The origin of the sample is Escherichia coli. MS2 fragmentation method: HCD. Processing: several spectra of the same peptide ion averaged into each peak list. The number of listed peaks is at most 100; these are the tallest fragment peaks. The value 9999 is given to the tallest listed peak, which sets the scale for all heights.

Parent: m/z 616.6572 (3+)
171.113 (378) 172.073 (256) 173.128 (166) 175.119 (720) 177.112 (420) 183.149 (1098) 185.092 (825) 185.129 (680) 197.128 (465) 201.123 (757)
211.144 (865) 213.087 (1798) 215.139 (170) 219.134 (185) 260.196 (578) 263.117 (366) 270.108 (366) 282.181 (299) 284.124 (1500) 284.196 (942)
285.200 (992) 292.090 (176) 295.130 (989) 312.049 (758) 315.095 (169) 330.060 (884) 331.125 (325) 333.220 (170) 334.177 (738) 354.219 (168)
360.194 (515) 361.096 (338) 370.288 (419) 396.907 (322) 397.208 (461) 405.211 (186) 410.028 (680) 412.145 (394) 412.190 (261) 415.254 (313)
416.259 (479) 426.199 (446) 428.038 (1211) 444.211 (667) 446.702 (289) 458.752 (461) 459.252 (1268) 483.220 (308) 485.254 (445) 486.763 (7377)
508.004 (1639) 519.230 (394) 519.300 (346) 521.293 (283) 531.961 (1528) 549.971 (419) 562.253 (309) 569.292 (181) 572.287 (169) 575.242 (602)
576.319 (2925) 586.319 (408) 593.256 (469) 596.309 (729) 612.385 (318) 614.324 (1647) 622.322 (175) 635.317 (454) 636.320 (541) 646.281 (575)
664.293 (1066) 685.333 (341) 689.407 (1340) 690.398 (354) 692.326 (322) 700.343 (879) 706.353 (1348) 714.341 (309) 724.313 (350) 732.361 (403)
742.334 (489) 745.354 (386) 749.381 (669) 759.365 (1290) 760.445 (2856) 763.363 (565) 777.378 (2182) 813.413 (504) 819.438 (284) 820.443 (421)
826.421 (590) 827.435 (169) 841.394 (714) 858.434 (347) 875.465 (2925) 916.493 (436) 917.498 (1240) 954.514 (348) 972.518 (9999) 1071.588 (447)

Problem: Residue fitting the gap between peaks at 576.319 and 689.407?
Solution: It works out to 113.088, which fits leucine or isoleucine (L/I) (residue mass 113.084).

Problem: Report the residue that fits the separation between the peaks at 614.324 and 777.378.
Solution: For a gap of 163.054, the match is tyrosine (Y), with residue mass 163.063.

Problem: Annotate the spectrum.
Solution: y2 +LK (260.196) | y4 +C[+57.0215]V (519.300) | y5 +G (576.319) | y6 +L (689.407) | y7 +A (760.445) | y8 +D (875.465) | y9 +P (972.518) | y9++ (486.763) | y10 +V (1071.588) | b2 +IA (185.129) | b5 +SGD (444.211) | b7 +LG (614.324) | b8 +Y (777.378) | y9-H2O (954.514) | b5-H2O (426.199) | b7-H2O (596.309) | b8-H2O (759.365) | b9-H2O (858.434) | a7 (586.319) | a8 (749.381) | internal LG (171.113) | internal PD-CO (185.092) | internal VP (197.128) | internal PD (213.087) | internal PDA (284.124) | internal ASGD (331.125) | internal LGY (334.177) | internal YVP (360.194) | internal PDAL (397.208)

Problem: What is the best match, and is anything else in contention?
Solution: IASGDLGYVPDALGC[+57.0215]VLK
Probability correct: 99%

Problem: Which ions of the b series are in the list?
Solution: b2, b5, b7 and b8.

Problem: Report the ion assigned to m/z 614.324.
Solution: Peak m/z 614.324 -> b7: the first 7 residues (IASGDLG), charge 1+.

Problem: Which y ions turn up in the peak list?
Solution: y2, y4, y5, y6, y7, y8, y9 and y10.